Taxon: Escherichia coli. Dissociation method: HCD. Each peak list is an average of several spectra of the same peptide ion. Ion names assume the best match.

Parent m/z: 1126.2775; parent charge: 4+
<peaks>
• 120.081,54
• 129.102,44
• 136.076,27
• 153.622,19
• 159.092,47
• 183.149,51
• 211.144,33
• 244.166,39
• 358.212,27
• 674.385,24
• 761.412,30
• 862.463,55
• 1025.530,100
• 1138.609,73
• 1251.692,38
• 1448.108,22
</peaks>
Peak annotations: 120.08: Imm-F, 129.10: y1-H2O, 136.08: Imm-Y, 159.09: Imm-W, 183.15: internal PL-CO, 211.14: internal PL, 244.17: y2, 358.21: internal PLF, 674.39: y7, 761.41: y8, 862.46: y9, 1025.53: y10, 1138.61: y11, 1251.69: y12
Rank 1: DLWWHDLVEQASDQHQAEEM[Oxidation]NAEDPLFILYTSGSTGKPK
Estimated confidence: weak, 55%
Could also be: another sequence or form (weak, 45%)